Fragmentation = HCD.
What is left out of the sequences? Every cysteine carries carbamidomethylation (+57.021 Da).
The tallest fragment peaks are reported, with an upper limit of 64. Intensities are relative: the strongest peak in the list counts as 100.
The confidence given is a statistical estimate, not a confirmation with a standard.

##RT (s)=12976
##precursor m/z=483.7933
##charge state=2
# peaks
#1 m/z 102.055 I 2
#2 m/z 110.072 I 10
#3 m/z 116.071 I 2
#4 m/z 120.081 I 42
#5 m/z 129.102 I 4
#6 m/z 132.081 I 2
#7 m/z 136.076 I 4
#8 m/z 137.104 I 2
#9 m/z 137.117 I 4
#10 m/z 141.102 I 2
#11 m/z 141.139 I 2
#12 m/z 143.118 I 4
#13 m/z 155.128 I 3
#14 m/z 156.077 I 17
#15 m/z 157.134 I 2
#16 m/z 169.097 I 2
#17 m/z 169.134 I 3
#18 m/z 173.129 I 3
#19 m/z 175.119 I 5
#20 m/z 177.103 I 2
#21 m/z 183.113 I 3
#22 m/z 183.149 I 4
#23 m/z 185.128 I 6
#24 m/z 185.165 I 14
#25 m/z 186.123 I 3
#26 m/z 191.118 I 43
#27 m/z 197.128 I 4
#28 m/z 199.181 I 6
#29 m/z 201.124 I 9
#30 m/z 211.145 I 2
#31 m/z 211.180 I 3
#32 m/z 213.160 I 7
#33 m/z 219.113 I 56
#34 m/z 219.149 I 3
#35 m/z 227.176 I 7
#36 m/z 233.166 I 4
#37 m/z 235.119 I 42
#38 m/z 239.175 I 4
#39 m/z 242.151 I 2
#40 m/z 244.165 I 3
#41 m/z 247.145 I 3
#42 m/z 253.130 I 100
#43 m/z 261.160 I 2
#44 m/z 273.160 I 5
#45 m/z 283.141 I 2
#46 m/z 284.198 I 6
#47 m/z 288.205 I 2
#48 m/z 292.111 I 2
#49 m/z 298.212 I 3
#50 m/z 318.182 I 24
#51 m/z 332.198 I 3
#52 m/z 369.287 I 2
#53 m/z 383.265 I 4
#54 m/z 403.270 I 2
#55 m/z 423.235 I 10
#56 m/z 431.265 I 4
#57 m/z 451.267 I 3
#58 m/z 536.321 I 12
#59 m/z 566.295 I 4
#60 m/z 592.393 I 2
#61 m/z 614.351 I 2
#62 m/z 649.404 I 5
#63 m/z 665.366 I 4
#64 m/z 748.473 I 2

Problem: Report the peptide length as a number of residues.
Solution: The peptide is 9 residues long.

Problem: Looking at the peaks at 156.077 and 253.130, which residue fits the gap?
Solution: Between the peaks lies a gap of 97.053, matching proline (P), for which the residue mass is 97.053.

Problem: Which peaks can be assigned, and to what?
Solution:
156.08: y(1)
253.13: y(2)
423.24: y(4)
536.32: y(5)
649.40: y(6)
748.47: y(7)
219.11: b(2)
318.18: b(3)
431.27: b(4)
235.12: y(2)-H2O
191.12: a(2)
403.27: a(4)
183.15: IP-CO internal
185.17: VI-CO internal
199.18: IL-CO internal
211.15: IP internal
213.16: VI internal
219.15: FV-CO internal
227.18: IL internal
247.15: FV internal
284.20: ILG internal
383.27: VILG internal
110.07: immonium H
120.08: immonium F

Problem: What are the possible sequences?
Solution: AFVILGIPH [near certain, 99%]

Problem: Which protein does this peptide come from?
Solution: FAST kinase domain-containing protein 5, mitochondrial (FASTKD5, Q7L8L6), residues 212 to 220.

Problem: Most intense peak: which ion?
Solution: The peak at m/z 253.130 comes from y(2), that is, the last 2 residues (PH), charge 1+.

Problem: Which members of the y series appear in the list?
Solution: y1, y2, y4, y5, y6 and y7.